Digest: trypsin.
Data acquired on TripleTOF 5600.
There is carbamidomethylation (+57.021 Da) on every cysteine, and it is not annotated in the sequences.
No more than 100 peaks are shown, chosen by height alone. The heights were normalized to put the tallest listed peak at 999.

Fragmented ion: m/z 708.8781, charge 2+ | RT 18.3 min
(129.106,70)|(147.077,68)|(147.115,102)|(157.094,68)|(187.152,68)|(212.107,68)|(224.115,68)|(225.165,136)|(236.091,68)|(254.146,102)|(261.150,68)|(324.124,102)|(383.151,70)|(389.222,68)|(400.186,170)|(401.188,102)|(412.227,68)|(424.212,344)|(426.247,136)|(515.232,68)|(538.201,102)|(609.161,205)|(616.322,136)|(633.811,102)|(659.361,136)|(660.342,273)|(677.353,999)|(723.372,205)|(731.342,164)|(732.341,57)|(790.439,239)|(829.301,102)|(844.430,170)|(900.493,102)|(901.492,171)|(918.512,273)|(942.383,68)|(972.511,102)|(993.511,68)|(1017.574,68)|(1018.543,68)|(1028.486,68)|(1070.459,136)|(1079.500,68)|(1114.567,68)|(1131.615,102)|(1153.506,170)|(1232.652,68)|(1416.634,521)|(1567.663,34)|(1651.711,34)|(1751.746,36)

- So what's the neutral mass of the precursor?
  First m/z − 1.00728, then × 2: 1415.742 Da.

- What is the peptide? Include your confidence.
  SPTNVQLPGVYNK [0.99]

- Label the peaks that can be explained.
  677.353	y6
424.212	y3
660.342	y6-NH3
918.512	y8
790.439	y7
723.372	b7-NH3
901.492	y8-NH3
400.186	b4
147.115	y1
1131.615	y10
383.151	b4-NH3
157.094	a2
1017.574	y9
1114.567	y10-NH3
1232.652	y11

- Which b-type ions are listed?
  b4.

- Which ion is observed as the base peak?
  m/z 677.353 represents y6, namely the last 6 residues (PGVYNK), charge 1+.